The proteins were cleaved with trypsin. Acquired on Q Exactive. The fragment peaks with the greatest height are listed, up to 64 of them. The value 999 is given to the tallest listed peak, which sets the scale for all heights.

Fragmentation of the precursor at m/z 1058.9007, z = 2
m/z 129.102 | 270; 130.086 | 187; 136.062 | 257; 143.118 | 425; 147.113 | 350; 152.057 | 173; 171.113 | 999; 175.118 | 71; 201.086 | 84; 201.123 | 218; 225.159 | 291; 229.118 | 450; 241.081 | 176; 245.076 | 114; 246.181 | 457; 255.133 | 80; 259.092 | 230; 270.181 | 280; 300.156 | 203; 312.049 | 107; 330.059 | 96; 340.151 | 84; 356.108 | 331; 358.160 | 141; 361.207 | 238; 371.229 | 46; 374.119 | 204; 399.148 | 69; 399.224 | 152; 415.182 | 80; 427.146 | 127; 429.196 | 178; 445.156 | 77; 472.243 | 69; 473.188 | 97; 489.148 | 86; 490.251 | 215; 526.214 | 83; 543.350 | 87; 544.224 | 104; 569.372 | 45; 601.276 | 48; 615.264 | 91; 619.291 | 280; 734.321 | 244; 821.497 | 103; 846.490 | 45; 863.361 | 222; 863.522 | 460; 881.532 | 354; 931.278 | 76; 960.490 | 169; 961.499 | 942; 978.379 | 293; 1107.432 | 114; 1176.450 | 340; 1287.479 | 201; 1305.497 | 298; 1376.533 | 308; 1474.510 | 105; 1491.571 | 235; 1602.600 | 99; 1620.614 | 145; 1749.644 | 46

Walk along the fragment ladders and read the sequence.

The 2+ precursor ion, m/z 1058.9007, has neutral mass 2115.787 Da.

The y ladder begins at 19.018 (water plus a proton) and is read from the C-terminus:
y1 147.113: +128.095 = K
y2 246.181: +99.068 = V
y3 361.207: +115.026 = D
y4 490.251: +129.044 = E
y5 619.291: +129.040 = E
y6 734.321: +115.030 = D
y7 863.361: +129.040 = E
y8 978.379: +115.018 = D
y9 1107.432: +129.053 = E
y(n) 1474.510: +367.078 = a gap, not read here
Interval from the last y ion to the full peptide (MH+): 642.28 = a gap, not read here

b-ion series, N-terminus onward, starting at 1.007 (a proton):
b2 171.113: +170.106 = a gap that fits A + V, or G + L/I (order open)
b3 270.181: +99.068 = V
b4 399.224: +129.043 = E

From b 399.224, y 1474.510 and the neutral mass: 244.07 = a gap that fits D + E (order open)

Reading, N- to C-terminus: (170.106 Da)VE(244.07 Da)(367.078 Da)EDEDEEDVK (unresolved stretches are given as masses).

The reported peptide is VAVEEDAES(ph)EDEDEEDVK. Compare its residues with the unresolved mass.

170.106 Da is VA, whose residues add up to 170.106.
244.07 Da is ED, whose residues add up to 244.070.
367.078 Da is AES(ph), whose residues add up to 367.078.
Peptide mass: 2115.789 Da (calculated).

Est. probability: 0.99
Matched peaks:
ion	m/z
y1-H2O	129.10
y1-NH3	130.09
a2	143.12
y1	147.11
b2	171.11
internal AE	201.09
internal VE-CO	201.12
internal VE	229.12
internal EE-H2O	241.08
internal ED	245.08
y2	246.18
internal EE	259.09
b3	270.18
internal AVE	300.16
internal VEE-H2O	340.15
internal EED-H2O	356.11
internal VEE	358.16
y3	361.21
a4	371.23
internal EED	374.12
b4	399.22
internal AVEE	429.20
internal EEDA	445.16
y4-H2O	472.24
internal VEED	473.19
internal EDED	489.15
y4	490.25
y5-H2O	601.28
y5	619.29
y6	734.32
y7	863.36
y8	978.38
y9	1107.43
y10-H3PO4	1176.45
y11-H3PO4	1305.50
y12-H3PO4	1376.53
y12	1474.51
y13-H3PO4	1491.57
y14-H3PO4	1620.61
y15-H3PO4	1749.64